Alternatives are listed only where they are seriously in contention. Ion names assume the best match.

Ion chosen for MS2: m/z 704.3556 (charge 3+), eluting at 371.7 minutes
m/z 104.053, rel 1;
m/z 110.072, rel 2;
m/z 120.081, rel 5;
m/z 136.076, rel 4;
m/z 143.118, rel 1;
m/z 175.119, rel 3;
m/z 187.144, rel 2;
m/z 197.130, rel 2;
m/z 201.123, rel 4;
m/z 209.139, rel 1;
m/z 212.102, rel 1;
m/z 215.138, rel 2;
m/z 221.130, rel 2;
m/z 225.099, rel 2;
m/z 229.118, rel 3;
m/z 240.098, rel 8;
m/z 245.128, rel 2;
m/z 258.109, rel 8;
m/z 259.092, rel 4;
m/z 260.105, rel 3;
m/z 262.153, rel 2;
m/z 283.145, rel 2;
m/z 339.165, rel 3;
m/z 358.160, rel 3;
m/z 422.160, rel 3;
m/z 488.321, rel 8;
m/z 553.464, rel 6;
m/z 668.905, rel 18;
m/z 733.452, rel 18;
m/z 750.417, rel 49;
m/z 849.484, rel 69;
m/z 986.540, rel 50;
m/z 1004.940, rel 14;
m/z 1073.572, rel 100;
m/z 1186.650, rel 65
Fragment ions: 110.072 is imm. H, 120.081 is imm. F, 136.076 is imm. Y, 175.119 is y1+, 201.123 is int LS, 225.099 is int SH, 229.118 is int VE, 240.098 is b2-H2O+, 245.128 is y2-NH3+, 258.109 is b2+, 259.092 is int EE, 262.153 is y2+, 339.165 is b3-H2O+, 358.160 is int VEE, 488.321 is y4+, 750.417 is y6+, 849.484 is y7+, 986.540 is y8+, 1073.572 is y9+, 1186.650 is y10+
Proposed sequence: EQVEEYFLSHVFDLLSR (confidence 0.99)
Precursor mass error: +3.7 ppm
Backbone bonds with an ion: 9 of 16
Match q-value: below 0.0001
Source protein: Uncharacterized protein (TGRH88_044470, A0A7J6K283)
Residues: 661-677
Protein's organism: Toxoplasma gondii

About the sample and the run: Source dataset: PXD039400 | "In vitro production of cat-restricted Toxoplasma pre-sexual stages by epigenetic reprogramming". The study's record names Homo sapiens and Toxoplasma gondii RH. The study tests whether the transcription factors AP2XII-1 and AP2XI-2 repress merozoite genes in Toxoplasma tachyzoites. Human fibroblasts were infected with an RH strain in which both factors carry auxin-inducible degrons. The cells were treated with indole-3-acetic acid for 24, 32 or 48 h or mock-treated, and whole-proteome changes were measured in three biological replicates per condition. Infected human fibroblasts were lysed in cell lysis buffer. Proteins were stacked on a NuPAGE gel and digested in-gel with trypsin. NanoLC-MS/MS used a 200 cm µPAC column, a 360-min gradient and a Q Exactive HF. Experimental condition: strain: RH AP2XII-1 mAID / AP2XI-2 mAID; material: infected human foreskin fibroblast cells; genotype: AP2XII-1 and AP2XI-2 conditional double knockdown (auxin-inducible degron); treatment: indole-3-acetic acid (AP2 depletion); time: 48 h; medium: DMEM with 10% fetal bovine serum. The digesting enzyme was trypsin. Instrument: Q Exactive HF.